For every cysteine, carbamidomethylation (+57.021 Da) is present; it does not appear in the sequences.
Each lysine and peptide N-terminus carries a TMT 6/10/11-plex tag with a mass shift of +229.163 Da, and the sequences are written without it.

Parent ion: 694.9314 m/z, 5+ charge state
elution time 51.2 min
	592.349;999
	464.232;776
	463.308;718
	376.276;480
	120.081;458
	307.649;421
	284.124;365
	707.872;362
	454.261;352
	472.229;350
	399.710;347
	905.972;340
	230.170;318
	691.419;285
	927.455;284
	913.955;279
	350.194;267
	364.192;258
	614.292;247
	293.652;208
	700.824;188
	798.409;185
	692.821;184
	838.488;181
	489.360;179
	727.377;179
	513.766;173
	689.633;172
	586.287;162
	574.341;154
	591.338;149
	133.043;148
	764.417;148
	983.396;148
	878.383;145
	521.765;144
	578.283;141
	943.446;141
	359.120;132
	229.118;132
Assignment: SHCIAEVENDEMPADLPSLAADFVESK, carrying a potassium ion in place of a proton (+37.956 Da) at an undetermined site (very likely)
Observed mass: 3469.621 Da
Assignments:
imm(F)	120.081
imm(C(cam))	133.043
internal-EV	229.118
intact tag	230.170
b3++	307.649
internal-END	359.120
b4++	364.192
y1	376.276
b5++	399.710
b2	454.261
y2	463.308
b6++	464.232
b7++	513.766
y3-H2O	574.341
b8++	578.283
y3	592.349
b3	614.292
y4	691.419
b10++	692.821
b4	727.377
b5	798.409
y5	838.488
y15++	913.955
b6	927.455
b15++	983.396

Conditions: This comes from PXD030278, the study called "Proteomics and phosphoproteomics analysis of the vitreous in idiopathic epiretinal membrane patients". Taxonomy: Homo sapiens. Sample details: material: vitreous humor. Peptides were produced with trypsin as the protease. Fragmentation: HCD; instrument: Orbitrap Exploris 480.